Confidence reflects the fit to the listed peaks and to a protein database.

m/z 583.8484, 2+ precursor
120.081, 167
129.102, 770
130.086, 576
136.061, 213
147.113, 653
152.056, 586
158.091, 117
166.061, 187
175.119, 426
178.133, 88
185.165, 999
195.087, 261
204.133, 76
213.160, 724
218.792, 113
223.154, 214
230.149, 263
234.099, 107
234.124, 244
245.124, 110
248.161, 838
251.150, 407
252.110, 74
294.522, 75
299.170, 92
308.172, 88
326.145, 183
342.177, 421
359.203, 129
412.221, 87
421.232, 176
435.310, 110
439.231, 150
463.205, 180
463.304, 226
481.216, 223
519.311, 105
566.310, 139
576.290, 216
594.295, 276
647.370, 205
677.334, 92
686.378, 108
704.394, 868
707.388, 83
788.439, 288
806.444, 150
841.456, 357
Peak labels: 147.11: y(1); 248.16: y(2); 519.31: y(5); 647.37: y(7); 704.39: y(8); 841.46: y(9); 421.23: y(9)^2; 213.16: b(2); 463.30: b(4); 806.44: b(9); 129.10: y(1)-18; 130.09: y(1)-17; 230.15: y(2)-18; 686.38: y(8)-18; 412.22: y(9)-18^2; 788.44: b(9)-18; 185.17: a(2); 435.31: a(4); 195.09: HG internal; 223.15: IH-28 internal; 251.15: IH internal; 252.11: HGG internal; 308.17: IHG internal
Best match: LVIHGGAGTITK
Estimated probability: 99%
Modifications: none; Precursor mass error: +0.3 ppm; Intensity explained: 65%; Species: Proteus mirabilis; Precursor neutral mass: 1165.682 Da

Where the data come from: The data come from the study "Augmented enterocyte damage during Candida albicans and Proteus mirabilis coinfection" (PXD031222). The study covers Candida albicans and Proteus mirabilis HI4320. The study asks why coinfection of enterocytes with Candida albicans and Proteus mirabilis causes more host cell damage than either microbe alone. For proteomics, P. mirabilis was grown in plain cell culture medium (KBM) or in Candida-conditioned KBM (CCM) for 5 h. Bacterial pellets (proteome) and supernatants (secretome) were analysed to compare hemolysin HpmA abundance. Proteins were cut into peptides with trypsin. The spectra were recorded on Q Exactive HF.